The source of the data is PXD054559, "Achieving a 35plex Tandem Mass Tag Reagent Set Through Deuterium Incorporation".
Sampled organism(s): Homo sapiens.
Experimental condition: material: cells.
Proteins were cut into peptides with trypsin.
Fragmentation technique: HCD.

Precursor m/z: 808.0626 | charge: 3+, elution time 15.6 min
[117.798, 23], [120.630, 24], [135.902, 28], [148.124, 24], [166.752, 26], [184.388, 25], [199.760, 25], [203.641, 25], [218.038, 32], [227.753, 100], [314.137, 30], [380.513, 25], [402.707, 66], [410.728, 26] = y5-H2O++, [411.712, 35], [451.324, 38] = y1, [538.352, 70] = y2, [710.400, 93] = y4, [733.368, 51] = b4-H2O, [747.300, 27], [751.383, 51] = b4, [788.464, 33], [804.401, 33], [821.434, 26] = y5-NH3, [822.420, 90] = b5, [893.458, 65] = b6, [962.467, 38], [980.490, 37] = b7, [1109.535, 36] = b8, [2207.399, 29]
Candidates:
1. (tmtpro)-EESTAASETTEGSQGDSK(tmtpro), 90%
Modifications: a TMTpro tag on the N-terminus and a TMTpro tag on K18
Formula: C85[13C]14H162N22[15N]4O43
Intensity explained: 47%
Bonds covered: 8 of 17
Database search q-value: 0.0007
Measured neutral mass: 2421.166 Da